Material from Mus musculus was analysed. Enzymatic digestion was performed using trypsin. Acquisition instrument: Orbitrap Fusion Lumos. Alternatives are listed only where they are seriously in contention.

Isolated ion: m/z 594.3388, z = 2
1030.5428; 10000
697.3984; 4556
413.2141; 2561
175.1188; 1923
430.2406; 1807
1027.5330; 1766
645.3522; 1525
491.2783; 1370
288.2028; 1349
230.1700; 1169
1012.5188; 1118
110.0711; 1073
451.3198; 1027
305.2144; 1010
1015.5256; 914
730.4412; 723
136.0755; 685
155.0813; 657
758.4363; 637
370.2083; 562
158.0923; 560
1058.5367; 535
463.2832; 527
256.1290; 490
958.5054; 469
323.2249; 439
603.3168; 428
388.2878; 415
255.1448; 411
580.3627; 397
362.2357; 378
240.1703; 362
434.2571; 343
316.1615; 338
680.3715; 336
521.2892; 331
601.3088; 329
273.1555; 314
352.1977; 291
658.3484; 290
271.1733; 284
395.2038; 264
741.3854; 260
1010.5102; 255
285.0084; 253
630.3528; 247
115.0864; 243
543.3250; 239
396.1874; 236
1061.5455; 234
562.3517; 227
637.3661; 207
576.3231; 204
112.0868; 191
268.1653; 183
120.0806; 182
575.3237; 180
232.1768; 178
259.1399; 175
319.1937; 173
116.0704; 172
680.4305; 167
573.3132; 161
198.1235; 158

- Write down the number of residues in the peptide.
  Length: 9 residues.

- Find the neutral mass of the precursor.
  From (m/z − 1.00728) × 2 we get 1186.663 Da.

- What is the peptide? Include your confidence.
  [TMTpro]-GEPGIPGTR (prob. 99%)

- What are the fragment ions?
  112.0868 -> imm R-NH3 | 158.0923 -> y1-NH3 | 175.1188 -> y1 | 256.1290 -> internal PGT | 259.1399 -> y2-NH3 | 268.1653 -> internal PGI | 305.2144 -> whole tag | 316.1615 -> y3-NH3 | 362.2357 -> b1 | 413.2141 -> y4-NH3 | 430.2406 -> y4 | 463.2832 -> a2 | 491.2783 -> b2 | 543.3250 -> y5 | 645.3522 -> b4 | 680.3715 -> y7-NH3 | 697.3984 -> y7 | 730.4412 -> a5 | 758.4363 -> b5

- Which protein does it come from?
  Collagen alpha-1(X) chain (Col10a1, Q05306), residues 443 to 451.

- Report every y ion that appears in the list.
  y1, y4, y5 and y7.

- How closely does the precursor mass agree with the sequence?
  We calculate m/z 594.3388, so the error is 0.0 ppm.

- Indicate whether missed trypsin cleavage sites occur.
  Zero missed sites.